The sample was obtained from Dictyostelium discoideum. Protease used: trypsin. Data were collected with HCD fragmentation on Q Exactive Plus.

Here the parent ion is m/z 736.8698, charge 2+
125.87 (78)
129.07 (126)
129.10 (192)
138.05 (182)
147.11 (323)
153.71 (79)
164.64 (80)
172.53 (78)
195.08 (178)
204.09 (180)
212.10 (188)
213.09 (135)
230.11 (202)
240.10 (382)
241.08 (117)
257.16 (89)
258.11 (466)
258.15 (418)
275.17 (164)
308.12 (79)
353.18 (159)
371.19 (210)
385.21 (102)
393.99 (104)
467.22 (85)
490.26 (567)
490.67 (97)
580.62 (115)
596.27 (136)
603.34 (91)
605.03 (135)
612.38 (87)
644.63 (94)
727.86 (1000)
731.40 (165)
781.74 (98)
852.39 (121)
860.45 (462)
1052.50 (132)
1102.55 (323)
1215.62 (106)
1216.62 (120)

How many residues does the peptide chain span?
Number of residues: 12.

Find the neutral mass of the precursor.
From (m/z − 1.00728) × 2 we get 1471.725 Da.

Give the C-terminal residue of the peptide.
Lysine, symbol K.

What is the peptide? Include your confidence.
QEINQEQLSQQK
Confidence: 0.99
Next best: none in contention

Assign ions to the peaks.
147.11 y1, 275.17 y2, 490.26 y4, 603.34 y5, 731.40 y6, 860.45 y7, 1102.55 y9, 1215.62 y10, 258.11 b2, 371.19 b3, 129.10 y1-H2O, 257.16 y2-H2O, 258.15 y2-NH3, 240.10 b2-H2O, 241.08 b2-NH3, 353.18 b3-H2O, 596.27 b5-NH3, 852.39 b7-H2O, 1052.50 b9-H2O, 230.11 a2, 727.86 prec-H2O²⁺, 1216.62 y10 13C

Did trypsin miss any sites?
Missed sites: 0.